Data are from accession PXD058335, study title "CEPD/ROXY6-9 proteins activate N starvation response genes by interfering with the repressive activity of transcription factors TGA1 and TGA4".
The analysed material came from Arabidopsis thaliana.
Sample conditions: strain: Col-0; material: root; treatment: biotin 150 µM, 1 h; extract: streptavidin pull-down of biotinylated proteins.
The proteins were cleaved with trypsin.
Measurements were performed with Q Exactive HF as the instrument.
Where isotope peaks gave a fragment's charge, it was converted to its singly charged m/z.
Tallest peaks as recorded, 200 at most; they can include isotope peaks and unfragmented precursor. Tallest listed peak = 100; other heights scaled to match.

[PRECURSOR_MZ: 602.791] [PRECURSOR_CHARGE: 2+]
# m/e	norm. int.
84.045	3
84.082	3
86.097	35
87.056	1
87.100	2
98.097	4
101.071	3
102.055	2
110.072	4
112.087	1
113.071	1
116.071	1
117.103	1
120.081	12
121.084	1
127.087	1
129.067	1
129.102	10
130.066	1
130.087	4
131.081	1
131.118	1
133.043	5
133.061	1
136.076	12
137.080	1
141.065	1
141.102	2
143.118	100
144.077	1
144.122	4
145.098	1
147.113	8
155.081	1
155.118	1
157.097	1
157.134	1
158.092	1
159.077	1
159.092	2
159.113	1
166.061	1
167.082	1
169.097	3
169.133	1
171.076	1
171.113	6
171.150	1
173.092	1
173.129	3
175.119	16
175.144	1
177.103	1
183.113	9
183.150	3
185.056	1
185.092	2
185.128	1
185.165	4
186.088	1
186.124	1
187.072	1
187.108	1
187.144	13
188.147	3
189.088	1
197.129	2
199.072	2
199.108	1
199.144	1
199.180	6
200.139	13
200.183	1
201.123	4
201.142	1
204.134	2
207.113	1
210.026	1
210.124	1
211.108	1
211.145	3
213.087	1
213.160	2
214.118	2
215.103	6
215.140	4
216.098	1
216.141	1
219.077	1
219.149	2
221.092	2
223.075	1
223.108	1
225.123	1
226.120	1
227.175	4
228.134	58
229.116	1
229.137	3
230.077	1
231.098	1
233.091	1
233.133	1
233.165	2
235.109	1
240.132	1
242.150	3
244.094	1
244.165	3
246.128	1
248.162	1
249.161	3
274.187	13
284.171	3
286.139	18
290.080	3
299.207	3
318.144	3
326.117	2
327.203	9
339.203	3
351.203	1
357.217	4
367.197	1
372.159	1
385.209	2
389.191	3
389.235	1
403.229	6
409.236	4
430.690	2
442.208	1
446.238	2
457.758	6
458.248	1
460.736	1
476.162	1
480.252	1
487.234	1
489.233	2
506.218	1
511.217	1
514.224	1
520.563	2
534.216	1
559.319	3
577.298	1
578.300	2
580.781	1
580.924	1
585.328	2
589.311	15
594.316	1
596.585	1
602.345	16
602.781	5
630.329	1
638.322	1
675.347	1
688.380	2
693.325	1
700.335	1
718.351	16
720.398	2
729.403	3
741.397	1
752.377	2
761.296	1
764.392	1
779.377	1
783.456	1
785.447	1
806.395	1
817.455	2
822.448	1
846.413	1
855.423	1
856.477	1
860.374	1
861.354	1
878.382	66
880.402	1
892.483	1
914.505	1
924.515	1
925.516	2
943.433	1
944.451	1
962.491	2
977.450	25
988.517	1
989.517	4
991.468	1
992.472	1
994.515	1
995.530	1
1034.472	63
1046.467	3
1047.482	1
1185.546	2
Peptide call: [Carbamidomethyl]-LGVC[Carbamidomethyl]EWEVR, 0.85 / anything else, 0.15
Modifications: carbamidomethylation on the N-terminus and carbamidomethylation on C4
Share of listed intensity explained: 60%
Bond coverage: 8 of 8
Neutral mass: 1203.567 Da
What each peak is: immonium E-18 (84.045); immonium L/I (86.097); immonium L/I 13C (87.100); immonium E (102.055); immonium R-17 (112.087); internal GV-28 (129.102); immonium C(cam) (133.043); a1 (143.118); a1 13C (144.122); internal GV (157.097); y1-17 (158.092); immonium W (159.092); b1 (171.113); y1 (175.119); a2 (200.139); a2 13C (201.142); b2-18 (210.124); b2 (228.134); b2 13C (229.137); y2 (274.187); internal C[Carbamidomethyl]E (290.080); a3 (299.207); b3 (327.203); y3 (403.229); y6-18^2+ (430.690); internal C[Carbamidomethyl]EW (476.162); b4 (487.234); y7^2+ (489.233); y4 (589.311); y5-18 (700.335); y5 (718.351); y6-18 (860.374); y6-17 (861.354); y6 (878.382); y7 (977.450); y8 (1034.472)